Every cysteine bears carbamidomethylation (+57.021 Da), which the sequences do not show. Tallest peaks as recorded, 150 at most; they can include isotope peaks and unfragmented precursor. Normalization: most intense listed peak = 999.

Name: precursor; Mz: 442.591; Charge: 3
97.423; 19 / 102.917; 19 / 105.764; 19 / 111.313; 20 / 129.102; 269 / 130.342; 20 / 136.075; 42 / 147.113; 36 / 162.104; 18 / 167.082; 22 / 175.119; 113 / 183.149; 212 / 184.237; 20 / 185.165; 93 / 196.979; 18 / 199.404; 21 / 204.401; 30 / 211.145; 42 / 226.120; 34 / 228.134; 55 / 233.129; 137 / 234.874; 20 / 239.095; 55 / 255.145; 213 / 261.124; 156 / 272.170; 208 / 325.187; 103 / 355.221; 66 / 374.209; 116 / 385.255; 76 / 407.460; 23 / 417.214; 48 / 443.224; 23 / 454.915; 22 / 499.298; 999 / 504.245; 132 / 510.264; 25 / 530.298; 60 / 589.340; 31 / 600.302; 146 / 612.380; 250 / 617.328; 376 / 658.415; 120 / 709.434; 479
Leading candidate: DKPYLPLNLPR
Conf.: 99%
Modified residues: none; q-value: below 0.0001; Protein: Threonine--tRNA ligase (thrS, A0A060HL75); Order not shown by the fragments: D1-Y4
Explained peaks: 136.075 = imm(Y); 175.119 = y1; 183.149 = internal LP-CO; 211.145 = internal LP; 226.120 = b2-H2O; 228.134 = internal LN; 233.129 = internal PY-CO; 255.145 = y2-NH3; 261.124 = internal PY; 272.170 = y2; 325.187 = internal PLN; 355.221 = y6²⁺; 374.209 = internal PYL; 385.255 = y3; 499.298 = y4; 504.245 = b4; 600.302 = b5-NH3; 612.380 = y5; 617.328 = b5; 709.434 = y6

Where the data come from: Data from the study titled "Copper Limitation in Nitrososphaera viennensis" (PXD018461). Sample origin: Nitrososphaera viennensis EN76. Digestion enzyme: trypsin. Instrument of acquisition: Q Exactive Plus. Where isotope peaks gave a fragment's charge, it was converted to its singly charged m/z.